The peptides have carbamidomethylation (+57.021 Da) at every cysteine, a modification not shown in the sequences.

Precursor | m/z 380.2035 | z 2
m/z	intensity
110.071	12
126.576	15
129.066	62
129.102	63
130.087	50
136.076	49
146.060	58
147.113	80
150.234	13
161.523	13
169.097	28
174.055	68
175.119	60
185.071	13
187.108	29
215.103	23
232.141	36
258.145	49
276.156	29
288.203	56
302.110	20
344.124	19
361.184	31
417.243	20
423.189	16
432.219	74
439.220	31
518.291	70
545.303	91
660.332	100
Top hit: VDIAEGR
Estimated confidence: firm, 99%
PTMs: none | Mass error: +0.2 ppm | Share of listed intensity explained: 35% | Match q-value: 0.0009 | Source protein: Eukaryotic translation initiation factor 4H (EIF4H, Q15056) | Precursor neutral mass: 758.392 Da
Fragment ions: y1 = 175.119; a2 = 187.108; b2 = 215.103; y2 = 232.141; y3 = 361.184; y4 = 432.219; y5 = 545.303; y6 = 660.332

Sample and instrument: The biological source of the sample is Homo sapiens. Recorded for this sample: material: laser-microdissected kidney biopsy tissue (FFPE); clinical group: idiopathic nephrotic syndrome. Digestion enzyme: trypsin. These are HCD spectra acquired on Orbitrap Exploris 480.